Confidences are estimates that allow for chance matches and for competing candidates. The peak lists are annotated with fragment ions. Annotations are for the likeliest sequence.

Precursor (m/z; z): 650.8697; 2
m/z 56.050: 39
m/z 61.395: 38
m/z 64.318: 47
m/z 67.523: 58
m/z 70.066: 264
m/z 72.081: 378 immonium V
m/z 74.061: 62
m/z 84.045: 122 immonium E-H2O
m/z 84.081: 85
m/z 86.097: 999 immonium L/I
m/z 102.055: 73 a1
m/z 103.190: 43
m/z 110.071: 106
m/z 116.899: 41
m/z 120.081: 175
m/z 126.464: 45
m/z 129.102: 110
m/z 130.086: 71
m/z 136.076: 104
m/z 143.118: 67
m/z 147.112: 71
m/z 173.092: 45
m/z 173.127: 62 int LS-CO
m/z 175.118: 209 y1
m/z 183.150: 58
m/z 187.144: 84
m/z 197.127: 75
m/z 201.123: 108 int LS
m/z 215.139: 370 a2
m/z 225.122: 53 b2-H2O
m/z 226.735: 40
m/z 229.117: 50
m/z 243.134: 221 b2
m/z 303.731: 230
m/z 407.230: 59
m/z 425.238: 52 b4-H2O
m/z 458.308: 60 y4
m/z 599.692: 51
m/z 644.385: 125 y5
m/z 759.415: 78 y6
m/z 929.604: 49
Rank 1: ELLSVDWGLLR, 0.98
Modifications: none
Molecular formula: C60H97N15O17
Share of listed intensity explained: 57%
Bonds covered: 5 of 10
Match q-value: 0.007
Measured neutral mass: 1299.725 Da

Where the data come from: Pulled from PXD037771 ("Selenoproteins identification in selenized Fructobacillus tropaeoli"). The sample analysed here came from Fructobacillus tropaeoli. Experimental condition: strain: CRL 2034; material: cell-free extract; medium: MRSf; time: 24 h growth; extract: size-exclusion chromatography selenium peak fraction, trypsin digest. Enzyme used for proteolysis: trypsin. Fragmentation was carried out by HCD, with Q Exactive HF as the instrument.